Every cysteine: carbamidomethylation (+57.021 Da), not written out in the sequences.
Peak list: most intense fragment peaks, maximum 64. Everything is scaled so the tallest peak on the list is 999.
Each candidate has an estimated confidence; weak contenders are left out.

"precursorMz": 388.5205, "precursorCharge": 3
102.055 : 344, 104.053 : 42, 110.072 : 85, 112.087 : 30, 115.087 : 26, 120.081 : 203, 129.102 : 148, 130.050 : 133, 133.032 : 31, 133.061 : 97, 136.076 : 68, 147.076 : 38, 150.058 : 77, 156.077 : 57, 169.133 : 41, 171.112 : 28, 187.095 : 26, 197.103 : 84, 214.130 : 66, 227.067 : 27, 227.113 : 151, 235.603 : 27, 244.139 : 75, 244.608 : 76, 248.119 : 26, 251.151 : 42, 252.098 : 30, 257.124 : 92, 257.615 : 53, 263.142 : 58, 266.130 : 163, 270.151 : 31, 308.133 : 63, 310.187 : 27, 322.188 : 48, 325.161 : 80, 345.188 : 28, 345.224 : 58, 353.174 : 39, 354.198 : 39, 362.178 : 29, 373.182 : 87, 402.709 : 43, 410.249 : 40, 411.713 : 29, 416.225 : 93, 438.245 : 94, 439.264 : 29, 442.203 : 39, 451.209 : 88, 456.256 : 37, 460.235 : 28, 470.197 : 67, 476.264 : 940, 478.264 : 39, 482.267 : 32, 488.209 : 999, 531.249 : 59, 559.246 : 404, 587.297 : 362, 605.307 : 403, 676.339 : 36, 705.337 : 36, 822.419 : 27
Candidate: SREDAEGRLM, very strong
Elemental formula: C45H78N16O18S; Monoisotopic mass: 1162.5401 Da; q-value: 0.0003; Protein: Neurofilament light polypeptide (NEFL, P07196); Protein positions: 184-193; Neutral mass: 1162.540 Da; Peptide ends: one end was not made by the enzyme; Residues the ladder does not order: S1-R2, G7-R8
Labelled peaks:
m/z 150.06: y1
m/z 263.14: y2
m/z 476.26: y4
m/z 605.31: y5
m/z 676.34: y6
m/z 244.14: b2
m/z 373.18: b3
m/z 187.10: b3²⁺
m/z 488.21: b4
m/z 244.61: b4²⁺
m/z 559.25: b5
m/z 451.21: b8²⁺
m/z 587.30: y5-H2O
m/z 227.11: b2-NH3
m/z 470.20: b4-H2O
m/z 235.60: b4-H2O²⁺
m/z 442.20: b8-H2O²⁺
m/z 345.19: a3
m/z 531.25: a5
m/z 214.13: int. GR
m/z 456.26: int. EGRL
m/z 102.06: imm. E
m/z 104.05: imm. M
m/z 112.09: imm. R-NH3

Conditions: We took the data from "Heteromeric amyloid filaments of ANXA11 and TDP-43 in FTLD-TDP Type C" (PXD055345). The sample was prepared from Homo sapiens. Recorded for this sample: material: prefrontal cortex, sarkosyl-insoluble filament extract; clinical group: FTLD-TDP type C; extract: sarkosyl-insoluble, chymotrypsin digest; fraction: 1. The proteins had been digested by chymotrypsin. Precursors were fragmented using HCD; instrument: Q Exactive Plus.